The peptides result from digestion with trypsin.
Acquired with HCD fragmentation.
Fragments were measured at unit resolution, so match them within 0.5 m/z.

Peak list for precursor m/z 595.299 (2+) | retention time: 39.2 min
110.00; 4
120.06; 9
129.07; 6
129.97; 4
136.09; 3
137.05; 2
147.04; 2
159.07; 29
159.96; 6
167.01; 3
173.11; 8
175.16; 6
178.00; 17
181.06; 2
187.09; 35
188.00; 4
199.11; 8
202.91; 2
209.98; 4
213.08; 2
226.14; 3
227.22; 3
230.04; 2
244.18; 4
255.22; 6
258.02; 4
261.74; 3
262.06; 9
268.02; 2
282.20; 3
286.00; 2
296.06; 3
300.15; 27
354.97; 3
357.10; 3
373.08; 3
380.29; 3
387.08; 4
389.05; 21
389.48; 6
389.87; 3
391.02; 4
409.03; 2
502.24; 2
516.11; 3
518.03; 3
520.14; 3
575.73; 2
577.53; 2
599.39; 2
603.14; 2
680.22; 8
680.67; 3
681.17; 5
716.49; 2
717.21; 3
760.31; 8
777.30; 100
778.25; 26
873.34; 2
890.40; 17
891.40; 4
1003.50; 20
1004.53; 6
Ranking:
1. SVLLPC(cam)EESR	99%
Modified residues: carbamidomethylation on C6
Calculated monoisotopic mass: 1188.5809 Da
Bonds covered: 7 of 9
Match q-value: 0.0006
Peptide ends: one end was not made by the enzyme
Residues the ladder does not order: S1-V2
Fragment annotation: 159.07: a2, 175.16: y1, 187.09: b2, 244.18: y2-H2O, 262.06: y2, 282.20: b3-H2O, 300.15: b3, 389.05: y6^2, 520.14: y4, 680.22: y5, 760.31: y6-NH3, 777.30: y6, 778.25: y6 iso1, 873.34: y7-NH3, 890.40: y7, 891.40: y7 iso1, 1003.50: y8, 1004.53: y8 iso1